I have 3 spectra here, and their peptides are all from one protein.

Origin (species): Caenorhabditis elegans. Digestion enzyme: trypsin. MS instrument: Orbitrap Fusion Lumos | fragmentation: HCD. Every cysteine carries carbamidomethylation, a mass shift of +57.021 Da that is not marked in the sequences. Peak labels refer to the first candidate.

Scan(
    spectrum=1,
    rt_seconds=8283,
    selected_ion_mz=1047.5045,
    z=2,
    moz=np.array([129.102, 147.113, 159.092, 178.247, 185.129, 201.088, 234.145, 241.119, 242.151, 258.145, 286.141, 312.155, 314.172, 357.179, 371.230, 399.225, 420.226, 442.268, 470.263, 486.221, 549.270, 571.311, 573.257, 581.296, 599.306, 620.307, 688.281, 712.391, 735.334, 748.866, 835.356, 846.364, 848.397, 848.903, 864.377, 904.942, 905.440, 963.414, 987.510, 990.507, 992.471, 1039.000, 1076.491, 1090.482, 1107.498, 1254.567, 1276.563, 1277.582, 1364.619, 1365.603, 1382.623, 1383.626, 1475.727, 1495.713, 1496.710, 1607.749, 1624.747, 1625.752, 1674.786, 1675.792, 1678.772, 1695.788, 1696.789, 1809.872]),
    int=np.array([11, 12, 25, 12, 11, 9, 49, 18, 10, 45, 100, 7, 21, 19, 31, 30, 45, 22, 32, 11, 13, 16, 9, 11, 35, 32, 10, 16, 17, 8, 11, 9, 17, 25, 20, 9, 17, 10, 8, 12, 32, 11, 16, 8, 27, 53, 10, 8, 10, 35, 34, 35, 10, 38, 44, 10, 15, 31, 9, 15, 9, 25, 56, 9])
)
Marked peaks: 147.113 (y(1)), 234.145 (y(2)), 420.226 (y(3)), 549.270 (y(4)), 620.307 (y(5)), 735.334 (y(6)), 864.377 (y(7)), 992.471 (y(8)), 1107.498 (y(9)), 1254.567 (y(10)), 1382.623 (y(11)), 1495.713 (y(12)), 1624.747 (y(13)), 1695.788 (y(14)), 848.397 (y(14)++), 904.942 (y(15)++), 286.141 (b(3)), 399.225 (b(4)), 470.263 (b(5)), 599.306 (b(6)), 712.391 (b(7)), 987.510 (b(9)), 1674.786 (b(15)), 129.102 (y(1)-H2O), 846.364 (y(7)-H2O), 1090.482 (y(9)-NH3), 1364.619 (y(11)-H2O), 1365.603 (y(11)-NH3), 1678.772 (y(14)-NH3), 581.296 (b(6)-H2O), 258.145 (a(3)), 371.230 (a(4)), 442.268 (a(5)), 571.311 (a(6)), 1039.000 (p-NH3++), 185.129 (IA internal), 201.088 (AE internal), 242.151 (LQ internal), 314.172 (IAE internal), 159.092 (immonium W), 848.903 (y(14)++ iso1), 905.440 (y(15)++ iso1), 1383.626 (y(11) iso1), 1496.710 (y(12) iso1), 1675.792 (b(15) iso1)
Ranking:
1. N(+0.98)GLIAELQFDKEDAEWSK (prob. 0.98)

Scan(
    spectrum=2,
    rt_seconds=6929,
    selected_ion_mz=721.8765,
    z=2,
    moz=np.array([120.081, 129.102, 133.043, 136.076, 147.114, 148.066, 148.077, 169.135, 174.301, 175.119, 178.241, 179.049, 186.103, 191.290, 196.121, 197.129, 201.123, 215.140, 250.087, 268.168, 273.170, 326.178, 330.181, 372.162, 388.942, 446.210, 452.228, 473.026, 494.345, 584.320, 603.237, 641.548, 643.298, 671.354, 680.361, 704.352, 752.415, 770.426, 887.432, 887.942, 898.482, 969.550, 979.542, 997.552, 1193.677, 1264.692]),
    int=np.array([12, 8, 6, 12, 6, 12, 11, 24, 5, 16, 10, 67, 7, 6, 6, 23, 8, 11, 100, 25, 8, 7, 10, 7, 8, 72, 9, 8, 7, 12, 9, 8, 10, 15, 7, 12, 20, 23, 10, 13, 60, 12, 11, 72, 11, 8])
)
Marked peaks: 179.049 (y(1)), 250.087 (y(2)), 446.210 (y(4)), 201.123 (b(2)), 584.320 (b(5)), 671.354 (b(6)), 770.426 (b(7)), 898.482 (b(8)), 997.552 (b(9)), 1193.677 (b(11)), 330.181 (b(3)-H2O), 752.415 (b(7)-H2O), 979.542 (b(9)-H2O), 969.550 (a(9)), 169.135 (VP-CO internal), 197.129 (VP internal), 268.168 (PVA internal), 452.228 (HSVQ internal), 120.081 (immonium F), 133.043 (immonium C(cam))
Ranking:
1. ISFVHSVQVPVAC (prob. 0.99)

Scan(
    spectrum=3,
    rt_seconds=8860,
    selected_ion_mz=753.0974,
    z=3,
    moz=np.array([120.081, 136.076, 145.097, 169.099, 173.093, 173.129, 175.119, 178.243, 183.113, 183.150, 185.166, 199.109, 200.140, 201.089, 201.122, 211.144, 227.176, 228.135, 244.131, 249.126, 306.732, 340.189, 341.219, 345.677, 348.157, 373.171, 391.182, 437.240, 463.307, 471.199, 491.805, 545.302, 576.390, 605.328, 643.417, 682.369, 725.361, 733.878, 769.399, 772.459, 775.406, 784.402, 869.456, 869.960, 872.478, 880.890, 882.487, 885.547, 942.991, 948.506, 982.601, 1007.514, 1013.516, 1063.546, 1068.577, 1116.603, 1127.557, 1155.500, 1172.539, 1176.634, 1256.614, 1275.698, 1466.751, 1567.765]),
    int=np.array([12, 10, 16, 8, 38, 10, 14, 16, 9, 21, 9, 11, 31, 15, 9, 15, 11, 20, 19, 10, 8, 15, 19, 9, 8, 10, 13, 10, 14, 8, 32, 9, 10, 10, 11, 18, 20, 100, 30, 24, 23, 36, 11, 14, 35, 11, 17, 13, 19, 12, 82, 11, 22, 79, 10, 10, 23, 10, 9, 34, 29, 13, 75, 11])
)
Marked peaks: 643.417 (y(6)), 772.459 (y(7)), 885.547 (y(8)), 982.601 (y(9)), 491.805 (y(9)++), 227.176 (b(2)), 463.307 (b(4)), 576.390 (b(5)), 948.506 (b(8)), 1063.546 (b(9)), 1176.634 (b(10)), 1275.698 (b(11)), 340.189 (PLE internal)
Ranking:
1. ILVHIENEDIVPLEAAQLLK (prob. 0.99)

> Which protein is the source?
Vitellogenin-1 (vit-1, P55155).